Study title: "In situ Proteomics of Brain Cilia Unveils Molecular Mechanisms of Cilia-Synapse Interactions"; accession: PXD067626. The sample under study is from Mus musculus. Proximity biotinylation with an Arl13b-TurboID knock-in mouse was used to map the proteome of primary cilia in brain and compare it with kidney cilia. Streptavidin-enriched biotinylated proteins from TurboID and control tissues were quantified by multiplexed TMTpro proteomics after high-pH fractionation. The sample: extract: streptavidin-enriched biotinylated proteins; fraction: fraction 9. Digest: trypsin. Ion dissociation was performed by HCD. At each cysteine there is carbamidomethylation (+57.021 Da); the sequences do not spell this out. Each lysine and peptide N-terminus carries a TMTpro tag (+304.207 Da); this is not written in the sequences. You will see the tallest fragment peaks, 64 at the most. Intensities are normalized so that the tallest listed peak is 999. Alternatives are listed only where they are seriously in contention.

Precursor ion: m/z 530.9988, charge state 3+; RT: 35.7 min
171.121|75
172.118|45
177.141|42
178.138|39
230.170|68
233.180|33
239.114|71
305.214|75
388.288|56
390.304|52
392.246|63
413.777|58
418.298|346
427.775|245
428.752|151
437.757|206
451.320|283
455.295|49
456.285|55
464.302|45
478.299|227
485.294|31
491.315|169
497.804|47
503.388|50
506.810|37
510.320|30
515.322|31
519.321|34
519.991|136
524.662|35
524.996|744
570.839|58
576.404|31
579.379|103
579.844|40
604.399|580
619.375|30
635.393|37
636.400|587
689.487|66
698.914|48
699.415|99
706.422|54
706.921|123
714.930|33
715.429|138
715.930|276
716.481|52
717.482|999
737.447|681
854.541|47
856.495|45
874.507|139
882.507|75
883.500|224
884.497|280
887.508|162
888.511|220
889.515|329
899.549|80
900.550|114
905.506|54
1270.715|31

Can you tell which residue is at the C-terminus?
Lysine, symbol K.

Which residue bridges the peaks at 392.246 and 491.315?
Gap 99.069: valine (V), residue mass 99.068.

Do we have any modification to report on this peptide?
Nope.

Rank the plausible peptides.
SVLLHTGQK (prob. 0.99)

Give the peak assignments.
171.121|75 ?
172.118|45 ?
177.141|42 ?
178.138|39 ?
230.170|68 ?
233.180|33 ?
239.114|71 int. HT
305.214|75 whole tag
388.288|56 ?
390.304|52 ?
392.246|63 b1
413.777|58 ?
418.298|346 ?
427.775|245 b5^2
428.752|151 y5-18^2
437.757|206 y5^2
451.320|283 y1
455.295|49 ?
456.285|55 ?
464.302|45 ?
478.299|227 b6^2
485.294|31 y6-18^2
491.315|169 b2
497.804|47 b7-18^2
503.388|50 ?
506.810|37 b7^2
510.320|30 ?
515.322|31 ?
519.321|34 ?
519.991|136 ?
524.662|35 ?
524.996|744 precursor-18^3
570.839|58 b8^2
576.404|31 a3
579.379|103 y2
579.844|40 ?
604.399|580 b3
619.375|30 y3-17
635.393|37 ?
636.400|587 y3
689.487|66 a4
698.914|48 ?
699.415|99 ?
706.422|54 ?
706.921|123 ?
714.930|33 ?
715.429|138 ?
715.930|276 ?
716.481|52 ?
717.482|999 b4
737.447|681 y4
854.541|47 b5
856.495|45 y5-18
874.507|139 y5
882.507|75 ?
883.500|224 ?
884.497|280 ?
887.508|162 ?
888.511|220 ?
889.515|329 ?
899.549|80 ?
900.550|114 ?
905.506|54 ?
1270.715|31 ?

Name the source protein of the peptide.
Aldo-keto reductase family 1 member A1 (Akr1a1, Q9JII6), residues 5 to 13 (not unique: other genes encoding it, 1).

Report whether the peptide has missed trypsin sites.
The peptide contains none.

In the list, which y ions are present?
y1, y2, y3, y4 and y5.

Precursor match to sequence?
The calculated m/z equals 530.9990; accordingly, the error equals -0.3 ppm.